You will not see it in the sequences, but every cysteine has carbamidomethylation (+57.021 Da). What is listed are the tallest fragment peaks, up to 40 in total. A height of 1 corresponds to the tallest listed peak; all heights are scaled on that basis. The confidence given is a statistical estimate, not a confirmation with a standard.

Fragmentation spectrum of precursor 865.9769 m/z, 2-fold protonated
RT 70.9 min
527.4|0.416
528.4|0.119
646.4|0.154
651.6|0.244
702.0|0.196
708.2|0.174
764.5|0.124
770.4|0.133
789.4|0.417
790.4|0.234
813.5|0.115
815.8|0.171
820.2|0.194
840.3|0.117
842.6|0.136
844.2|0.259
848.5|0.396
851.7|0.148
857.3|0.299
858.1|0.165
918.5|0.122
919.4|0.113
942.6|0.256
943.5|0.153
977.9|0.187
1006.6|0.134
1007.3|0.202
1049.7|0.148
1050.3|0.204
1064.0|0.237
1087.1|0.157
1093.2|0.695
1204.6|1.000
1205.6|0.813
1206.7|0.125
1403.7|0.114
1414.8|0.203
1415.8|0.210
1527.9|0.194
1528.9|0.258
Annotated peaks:
527.4 → y5
813.5 → y8 +TGQ
942.6 → y9 +E
789.4 → b7
918.5 → b8 +E
1204.6 → b11 +TGQ
651.6 → b12²⁺ +P
1414.8 → b13 +L
1527.9 → b14 +I
764.5 → b14²⁺
646.4 → a6
857.3 → p-H2O²⁺
528.4 → y5+i
790.4 → b7+i
943.5 → y9+i
1205.6 → b11+i
1415.8 → b13+i
Possible peptides:
- RGVFITN(deam)ETGQPLIGK | moderate, 80%
Precursor neutral mass: 1729.939 Da

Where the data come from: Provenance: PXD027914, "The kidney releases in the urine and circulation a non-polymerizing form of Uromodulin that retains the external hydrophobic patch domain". Taxon: Homo sapiens. Conditions of this sample: method: Orbitrap Fusion Lumos, trypsin digest, CID. Proteins were digested with trypsin. Fragmented by CID. MS2 resolution: low (0.5 m/z tolerance).